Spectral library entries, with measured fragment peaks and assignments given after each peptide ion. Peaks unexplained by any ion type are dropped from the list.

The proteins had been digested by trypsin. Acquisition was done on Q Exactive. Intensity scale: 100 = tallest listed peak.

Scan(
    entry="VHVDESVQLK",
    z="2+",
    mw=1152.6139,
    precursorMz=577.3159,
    peak_list=[(101.070, 14, "imm. Q"), (110.072, 75, "imm. H"), (129.103, 25, "y1-H2O"), (130.086, 14, "y1-NH3"), (147.113, 22, "y1"), (187.108, 5, "int(SV)"), (209.140, 38, "a2"), (215.104, 2, "int(VD)"), (237.134, 100, "b2"), (242.149, 3, "int(QL)"), (242.186, 3, "y2-H2O"), (245.076, 4, "int(DE)"), (260.197, 15, "y2"), (314.098, 4, "int(DES-H2O)"), (315.168, 3, "int(SVQ)"), (332.109, 6, "int(DES)"), (336.202, 5, "b3"), (370.245, 3, "y3-H2O"), (371.229, 11, "y3-NH3"), (388.256, 5, "y3"), (431.180, 3, "int(VDES)"), (444.207, 7, "int(ESVQ)"), (574.355, 5, "y5"), (649.297, 9, "b6-H2O"), (667.311, 7, "b6"), (748.356, 6, "b7-H2O"), (818.423, 16, "y7"), (917.488, 28, "y8"), (1054.555, 23, "y9")]
)
Confidence in the match: 99%

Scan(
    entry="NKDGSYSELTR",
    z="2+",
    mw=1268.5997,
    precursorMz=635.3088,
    peak_list=[(136.076, 9, "imm. Y"), (175.120, 17, "y1"), (225.135, 4, "b2-H2O"), (226.119, 25, "b2-NH3"), (243.147, 6, "b2"), (259.141, 4, "y2-NH3"), (276.166, 4, "y2"), (358.174, 4, "b3"), (372.228, 4, "y3-NH3"), (389.252, 7, "y3"), (605.328, 12, "y5"), (768.390, 22, "y6"), (912.443, 74, "y8"), (1009.468, 6, "y9-H2O"), (1027.469, 100, "y9")]
)
Confidence in the match: 99%